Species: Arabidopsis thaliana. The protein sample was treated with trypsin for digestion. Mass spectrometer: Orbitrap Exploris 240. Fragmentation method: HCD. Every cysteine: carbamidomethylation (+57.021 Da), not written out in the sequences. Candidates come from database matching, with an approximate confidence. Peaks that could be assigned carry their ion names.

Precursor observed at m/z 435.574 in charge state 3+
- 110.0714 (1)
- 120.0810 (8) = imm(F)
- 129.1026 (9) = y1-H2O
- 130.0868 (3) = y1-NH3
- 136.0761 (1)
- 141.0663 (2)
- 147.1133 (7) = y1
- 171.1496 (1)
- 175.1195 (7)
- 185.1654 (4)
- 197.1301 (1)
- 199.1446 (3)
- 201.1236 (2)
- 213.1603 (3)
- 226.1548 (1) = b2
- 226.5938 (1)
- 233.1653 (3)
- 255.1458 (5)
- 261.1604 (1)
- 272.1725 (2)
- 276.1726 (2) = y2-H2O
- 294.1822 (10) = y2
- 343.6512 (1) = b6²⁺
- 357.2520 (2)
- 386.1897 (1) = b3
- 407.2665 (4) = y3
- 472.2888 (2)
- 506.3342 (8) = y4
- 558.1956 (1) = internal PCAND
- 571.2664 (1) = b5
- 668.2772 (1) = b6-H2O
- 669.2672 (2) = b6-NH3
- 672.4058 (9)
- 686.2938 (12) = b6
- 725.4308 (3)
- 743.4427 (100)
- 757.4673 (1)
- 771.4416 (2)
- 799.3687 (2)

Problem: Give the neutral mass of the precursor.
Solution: Subtract 1.00728 from the m/z and multiply the result by 3: 1303.700 Da.

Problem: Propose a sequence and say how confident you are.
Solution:
- KPCANDIVIFK: very high

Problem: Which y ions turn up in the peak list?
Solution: y1, y2, y3 and y4.